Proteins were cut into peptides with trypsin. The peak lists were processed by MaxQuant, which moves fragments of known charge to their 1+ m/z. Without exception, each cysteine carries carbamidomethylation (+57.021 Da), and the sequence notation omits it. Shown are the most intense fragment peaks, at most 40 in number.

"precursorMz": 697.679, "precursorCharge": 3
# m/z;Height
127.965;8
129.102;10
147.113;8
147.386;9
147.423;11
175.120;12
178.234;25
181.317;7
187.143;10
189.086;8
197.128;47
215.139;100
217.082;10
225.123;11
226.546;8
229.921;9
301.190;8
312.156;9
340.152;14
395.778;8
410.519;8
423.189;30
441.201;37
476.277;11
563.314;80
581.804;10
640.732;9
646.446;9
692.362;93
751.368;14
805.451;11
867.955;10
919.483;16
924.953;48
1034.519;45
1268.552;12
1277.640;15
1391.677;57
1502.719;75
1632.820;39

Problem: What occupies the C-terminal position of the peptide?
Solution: Arginine, R.

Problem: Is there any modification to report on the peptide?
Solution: The answer is no.

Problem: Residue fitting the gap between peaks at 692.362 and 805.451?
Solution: The gap amounts to 113.089; the matching residue is leucine or isoleucine (L/I) at residue mass 113.084.

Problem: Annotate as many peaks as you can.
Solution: y1 175.120, y4 476.277, y5 563.314, y6 692.362, y7 805.451, y8 919.483, y9 1034.519, y10++ 581.804, y11 1277.640, y12 1391.677, y14 1632.820, y16++ 924.953, y13-NH3 1502.719, y13-H2O++ 751.368, b2-H2O 225.123, b3-H2O 340.152, b4-H2O 441.201, b11-H2O 1268.552, a2 215.139, internal-ST 189.086, internal-DT 217.082

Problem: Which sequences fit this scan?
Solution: EIDTLQNDKDNLESTISR, probability 99%